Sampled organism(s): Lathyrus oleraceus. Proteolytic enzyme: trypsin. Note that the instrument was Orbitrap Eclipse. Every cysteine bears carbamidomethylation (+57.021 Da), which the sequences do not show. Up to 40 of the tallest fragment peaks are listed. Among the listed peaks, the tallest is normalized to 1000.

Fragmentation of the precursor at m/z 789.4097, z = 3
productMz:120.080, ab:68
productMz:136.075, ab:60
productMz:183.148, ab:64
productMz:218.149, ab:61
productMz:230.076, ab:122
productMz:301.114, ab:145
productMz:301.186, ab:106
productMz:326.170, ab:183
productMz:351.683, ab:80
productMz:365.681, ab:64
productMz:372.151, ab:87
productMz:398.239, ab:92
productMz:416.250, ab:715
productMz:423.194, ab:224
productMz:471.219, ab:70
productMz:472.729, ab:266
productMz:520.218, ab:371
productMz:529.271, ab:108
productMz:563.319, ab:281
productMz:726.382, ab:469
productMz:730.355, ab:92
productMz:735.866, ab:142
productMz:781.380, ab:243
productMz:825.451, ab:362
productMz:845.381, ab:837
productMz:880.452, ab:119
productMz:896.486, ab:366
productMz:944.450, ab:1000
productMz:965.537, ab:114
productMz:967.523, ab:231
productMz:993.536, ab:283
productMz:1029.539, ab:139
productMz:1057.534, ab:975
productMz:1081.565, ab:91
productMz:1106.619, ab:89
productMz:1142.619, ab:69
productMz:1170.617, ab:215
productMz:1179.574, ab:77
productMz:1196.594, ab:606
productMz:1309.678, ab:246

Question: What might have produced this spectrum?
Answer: RSEM(ox)PLDVLIN(deam)NAAVYFPTAK
Assignment confidence: 0.85
Alternatives: RSEM(ox)PLDVLINN(deam)AAVYFPTAK [0.10]
Too few site-determining ions to place the modification firmly.

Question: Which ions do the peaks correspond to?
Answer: 120.080 F immonium, 136.075 Y immonium, 218.149 y2, 230.076 int. N(deam)N, 301.114 int. N(deam)NA, 301.186 y3-H2O, 326.170 int. PLD, 365.681 b6++, 372.151 int. N(deam)NAA, 398.239 y4-H2O, 416.250 y4, 423.194 b7++, 472.729 b8++, 520.218 b4, 529.271 b9++, 563.319 y5, 726.382 y6, 730.355 b6, 735.866 b13++, 781.380 b7-CH4SO, 825.451 y7, 845.381 b7, 880.452 b8-CH4SO, 896.486 y8, 944.450 b8, 967.523 y9, 993.536 b9-CH4SO, 1029.539 a9, 1057.534 b9, 1081.565 y10, 1106.619 b10-CH4SO, 1142.619 a10, 1170.617 b10, 1179.574 y11-NH3, 1196.594 y11, 1309.678 y12